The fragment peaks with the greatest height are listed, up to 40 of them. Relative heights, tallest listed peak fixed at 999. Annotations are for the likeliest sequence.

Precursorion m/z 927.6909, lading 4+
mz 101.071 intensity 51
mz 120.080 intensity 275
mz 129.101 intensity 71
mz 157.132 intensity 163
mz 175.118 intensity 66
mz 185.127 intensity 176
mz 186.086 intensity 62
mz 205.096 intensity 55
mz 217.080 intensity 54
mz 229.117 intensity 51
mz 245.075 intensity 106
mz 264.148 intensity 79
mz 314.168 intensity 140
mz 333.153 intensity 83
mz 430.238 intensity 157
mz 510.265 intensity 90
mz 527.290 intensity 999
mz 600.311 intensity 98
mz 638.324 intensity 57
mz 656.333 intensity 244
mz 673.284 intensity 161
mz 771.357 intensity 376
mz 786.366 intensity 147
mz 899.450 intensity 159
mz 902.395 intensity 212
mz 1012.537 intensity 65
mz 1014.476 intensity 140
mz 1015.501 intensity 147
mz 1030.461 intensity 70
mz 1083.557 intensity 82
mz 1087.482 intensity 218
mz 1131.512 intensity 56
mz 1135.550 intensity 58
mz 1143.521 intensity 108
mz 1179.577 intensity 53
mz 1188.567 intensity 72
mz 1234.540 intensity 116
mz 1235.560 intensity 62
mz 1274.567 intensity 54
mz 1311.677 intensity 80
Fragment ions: 527.29 y5 | 771.36 y7 | 120.08 imm. F | 656.33 y6 | 1087.48 y10 | 902.40 y8 | 185.13 internal AL | 157.13 internal AL-CO | 673.28 b6 | 899.45 b8 | 430.24 y4 | 786.37 b7 | 1014.48 b9 | 1234.54 y11 | 1143.52 b10 | 245.08 internal DE | 510.27 y5-NH3 | 333.15 internal FGQ | 264.15 y5²⁺ | 1030.46 y9 | 175.12 y1 | 186.09 internal GQ | 638.32 y6-H2O | 1131.51 b21²⁺ | 205.10 internal FG | 217.08 internal SE | 1274.57 b11 | 101.07 imm. Q | 229.12 internal DL
Best candidate: TREGNDLIDEMSESGVIDKTALVFGQMDEPPGTR (90%)
Mods: none
Chemical formula: C155H251N43O58S2
Error: -3.0 ppm
Intensity explained: 83%
Bonds covered: 16 of 33
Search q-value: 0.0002
Source protein: ATP synthase subunit beta (atpD, P0A300)
Position in protein: 198-231
Protein's organism: Streptomyces coelicolor

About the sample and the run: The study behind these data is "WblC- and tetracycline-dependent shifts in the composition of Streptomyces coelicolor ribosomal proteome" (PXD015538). The sample material stems from Streptomyces coelicolor A3(2). Conditions of this sample: strain: A3(2); material: 70S ribosome fraction; genotype: wild type; treatment: untreated. The digest was prepared with trypsin. Mass spectrometer Q Exactive, fragmentation HCD.